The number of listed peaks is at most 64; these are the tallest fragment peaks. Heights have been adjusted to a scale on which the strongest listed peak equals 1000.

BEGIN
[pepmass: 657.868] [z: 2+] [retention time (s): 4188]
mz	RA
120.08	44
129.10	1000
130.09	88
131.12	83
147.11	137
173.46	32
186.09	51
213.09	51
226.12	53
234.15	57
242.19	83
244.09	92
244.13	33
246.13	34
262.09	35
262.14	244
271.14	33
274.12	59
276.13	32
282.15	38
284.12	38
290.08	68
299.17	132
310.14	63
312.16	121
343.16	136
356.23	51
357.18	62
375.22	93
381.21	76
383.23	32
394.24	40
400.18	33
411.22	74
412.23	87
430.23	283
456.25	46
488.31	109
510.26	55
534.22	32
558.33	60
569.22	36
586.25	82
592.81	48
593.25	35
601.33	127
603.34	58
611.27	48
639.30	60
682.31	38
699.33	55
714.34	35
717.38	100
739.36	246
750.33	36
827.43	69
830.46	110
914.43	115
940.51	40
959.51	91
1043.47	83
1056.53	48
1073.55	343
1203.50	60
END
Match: IKNELNDLIDK (prob. 99%)
Modified residues: none
Theoretical neutral mass: 1313.7191 Da
Protein: Formiminotransferase-cyclodeaminase (HMPREF0397_0587, D5RBK2)
Protein positions: 73-83
Protein's organism: Fusobacterium nucleatum
Neutral mass: 1313.721 Da
Stretches of unproven order: none
Labelled peaks: y1-H2O 129.10; y9 1073.55; y2 262.14; y1 147.11; internal LND 343.16; y10²⁺ 601.33; y7 830.46; y4 488.31; y6 717.38; y3 375.22; y8 959.51; y1-NH3 130.09; b2 242.19; b7 827.43; internal NEL 357.18; y5 603.34; b3 356.23; y10-NH3²⁺ 592.81; y9-NH3 1056.53; internal LNDL 456.25; b8 940.51; y2-H2O 244.13
Further peaks fit a co-eluting peptide: IC[Carbamidomethyl]EFQEEFSK/2 at m/z 658.80, with y2 234.15; b2 274.12; y3 381.21; y4 510.26; y5 639.30; y7 914.43; y8 1043.47; y9 1203.50

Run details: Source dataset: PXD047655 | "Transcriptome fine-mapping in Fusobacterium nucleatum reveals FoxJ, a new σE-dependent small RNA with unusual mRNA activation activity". The biological material was derived from Fusobacterium nucleatum subsp. nucleatum ATCC 23726. Experimental condition: strain: ATCC 23726; material: cells; genome: NZ_CP028109.1. Protease: trypsin. Note that the data were acquired on Orbitrap Fusion with HCD fragmentation.